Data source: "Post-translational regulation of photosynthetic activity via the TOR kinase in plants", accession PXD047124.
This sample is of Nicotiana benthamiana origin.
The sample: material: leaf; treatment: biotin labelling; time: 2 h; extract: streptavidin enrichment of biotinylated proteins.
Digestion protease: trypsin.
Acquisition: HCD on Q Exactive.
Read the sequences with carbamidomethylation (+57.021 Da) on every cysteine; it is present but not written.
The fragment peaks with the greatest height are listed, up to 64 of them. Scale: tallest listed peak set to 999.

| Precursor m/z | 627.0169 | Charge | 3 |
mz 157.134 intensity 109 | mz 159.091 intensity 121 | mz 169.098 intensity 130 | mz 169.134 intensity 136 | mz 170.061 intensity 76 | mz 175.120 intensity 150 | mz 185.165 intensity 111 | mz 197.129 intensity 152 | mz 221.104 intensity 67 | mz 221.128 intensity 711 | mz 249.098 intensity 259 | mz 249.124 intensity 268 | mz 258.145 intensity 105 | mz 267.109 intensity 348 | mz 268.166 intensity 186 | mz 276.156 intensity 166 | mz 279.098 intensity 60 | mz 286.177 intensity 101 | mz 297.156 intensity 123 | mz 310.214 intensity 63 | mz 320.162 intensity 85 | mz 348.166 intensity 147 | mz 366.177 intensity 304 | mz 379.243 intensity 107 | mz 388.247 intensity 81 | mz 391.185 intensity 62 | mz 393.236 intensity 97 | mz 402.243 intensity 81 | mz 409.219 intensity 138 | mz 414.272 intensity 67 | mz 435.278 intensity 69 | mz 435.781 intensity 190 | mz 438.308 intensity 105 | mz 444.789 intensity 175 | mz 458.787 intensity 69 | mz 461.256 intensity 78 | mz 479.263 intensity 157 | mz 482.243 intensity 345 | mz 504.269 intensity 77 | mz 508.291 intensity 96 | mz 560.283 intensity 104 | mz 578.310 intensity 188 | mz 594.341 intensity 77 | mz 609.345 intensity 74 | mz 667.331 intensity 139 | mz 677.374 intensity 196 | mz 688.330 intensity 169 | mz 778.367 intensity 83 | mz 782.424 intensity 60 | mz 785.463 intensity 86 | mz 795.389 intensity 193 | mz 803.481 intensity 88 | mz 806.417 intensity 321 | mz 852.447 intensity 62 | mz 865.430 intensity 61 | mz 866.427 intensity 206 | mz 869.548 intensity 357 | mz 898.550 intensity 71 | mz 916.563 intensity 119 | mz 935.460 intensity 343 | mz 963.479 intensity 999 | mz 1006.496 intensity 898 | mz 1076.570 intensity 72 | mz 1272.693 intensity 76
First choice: EHVIKPVIPAQYLDEK - 99%
Molecular formula: C87H139N21O25
Precursor error: +2.0 ppm
Matched intensity: 48%
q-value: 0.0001
Observed mass: 1878.029 Da
Residues whose order the peaks leave open: E1-H2, P6-V7, E15-K16
What each peak is:
963.479	y8
267.109	b2
482.243	y8 2+
366.177	b3
249.098	b2-H2O
866.427	y7
795.389	y6
688.330	int(PAQYLD)
276.156	y2
479.263	b4
197.129	int(PV)
348.166	b3-H2O
667.331	y5
169.134	int(PV-CO)
169.098	int(PA)
297.156	int(PAQ)
916.563	b8
438.308	int(VIKP)
258.145	y2-H2O
393.236	b7-H2O 2+
803.481	b7
785.463	b7-H2O
778.367	y6-NH3
402.243	b7 2+
461.256	b4-H2O
504.269	y4
1272.693	y11
1076.570	y9
898.550	b8-H2O
458.787	b8 2+
310.214	int(PVI)
391.185	y3